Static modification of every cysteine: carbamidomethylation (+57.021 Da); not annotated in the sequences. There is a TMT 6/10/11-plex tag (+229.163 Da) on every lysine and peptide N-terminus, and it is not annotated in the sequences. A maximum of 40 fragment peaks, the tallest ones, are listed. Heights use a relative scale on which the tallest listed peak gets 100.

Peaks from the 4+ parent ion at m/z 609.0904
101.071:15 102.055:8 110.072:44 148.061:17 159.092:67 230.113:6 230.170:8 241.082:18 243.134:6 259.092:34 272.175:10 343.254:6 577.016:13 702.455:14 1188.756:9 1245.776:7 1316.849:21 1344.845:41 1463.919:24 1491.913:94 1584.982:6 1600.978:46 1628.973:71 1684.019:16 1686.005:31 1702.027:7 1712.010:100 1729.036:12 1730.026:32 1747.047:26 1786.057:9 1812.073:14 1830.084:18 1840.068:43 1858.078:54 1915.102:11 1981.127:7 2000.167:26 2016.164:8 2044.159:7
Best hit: KDKEGVFHTQWIEE (very high)
Modified residues: only the fixed ones
Molecular formula: C103[13C]12H176N23[15N]3O31
Calculated monoisotopic mass: 2432.3308 Da
Matched intensity: 79%
Protein: 6-phosphogluconate dehydrogenase, decarboxylating (gnd, Q931R3)
Location: 455-468
Organism: Staphylococcus aureus
Neutral mass: 2432.332 Da
Residues whose order the peaks leave open: K1-D2, K3-E4, I12-E13
Assignments:
101.071 15 Q immonium
102.055 8 E immonium
110.072 44 H immonium
148.061 17 y1
159.092 67 W immonium
230.113 6 int. TQ
230.170 8 whole tag
241.082 18 ?
243.134 6 int. IE
259.092 34 y2-H2O
272.175 10 ?
343.254 6 ?
577.016 13 ?
702.455 14 b2
1188.756 9 b4
1245.776 7 b5
1316.849 21 a6
1344.845 41 b6
1463.919 24 a7
1491.913 94 b7
1584.982 6 ?
1600.978 46 a8
1628.973 71 b8
1684.019 16 ?
1686.005 31 ?
1702.027 7 a9
1712.010 100 b9-H2O
1729.036 12 ?
1730.026 32 b9
1747.047 26 ?
1786.057 9 ?
1812.073 14 ?
1830.084 18 a10
1840.068 43 b10-H2O
1858.078 54 b10
1915.102 11 ?
1981.127 7 ?
2000.167 26 ?
2016.164 8 a11
2044.159 7 b11

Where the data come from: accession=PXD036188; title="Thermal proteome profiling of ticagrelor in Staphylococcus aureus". The sample derives from Staphylococcus aureus. The sample: tmt mix: ticagrelor doses and temperatures (2D thermal proteome profiling). The proteins underwent trypsin digestion. The instrument in this experiment was Q Exactive.